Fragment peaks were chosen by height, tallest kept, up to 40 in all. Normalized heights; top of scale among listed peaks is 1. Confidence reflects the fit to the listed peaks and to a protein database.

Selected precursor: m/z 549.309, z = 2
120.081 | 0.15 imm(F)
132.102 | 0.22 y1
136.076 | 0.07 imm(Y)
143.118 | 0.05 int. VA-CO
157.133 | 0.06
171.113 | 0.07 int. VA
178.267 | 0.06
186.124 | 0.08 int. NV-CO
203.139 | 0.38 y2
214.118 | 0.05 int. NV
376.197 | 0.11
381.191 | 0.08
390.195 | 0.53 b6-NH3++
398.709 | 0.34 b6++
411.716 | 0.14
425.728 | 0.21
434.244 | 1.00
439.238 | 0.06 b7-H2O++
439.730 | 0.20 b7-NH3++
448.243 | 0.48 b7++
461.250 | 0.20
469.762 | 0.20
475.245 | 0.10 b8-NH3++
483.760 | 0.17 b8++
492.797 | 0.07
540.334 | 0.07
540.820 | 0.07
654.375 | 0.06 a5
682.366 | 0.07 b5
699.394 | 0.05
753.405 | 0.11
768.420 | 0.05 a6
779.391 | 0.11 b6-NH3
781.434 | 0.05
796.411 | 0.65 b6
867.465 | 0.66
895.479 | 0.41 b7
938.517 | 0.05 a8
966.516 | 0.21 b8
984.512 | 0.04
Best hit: KRYSFNVAL (confidence 99%)
Calculated mass: 1096.6029 Da | Backbone bonds with an ion: 4 of 8 | From protein: Ubiquitin carboxyl-terminal hydrolase 37 (USP37, Q86T82) | Order taken from the database: K1-F5

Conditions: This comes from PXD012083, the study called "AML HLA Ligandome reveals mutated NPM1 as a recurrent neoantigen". The sample material stems from Homo sapiens. The sample: clinical group: acute myeloid leukemia; extract: HLA-bound peptides (immunoprecipitation). These peptides were analyzed without prior protease digestion. The spectra were recorded with HCD fragmentation.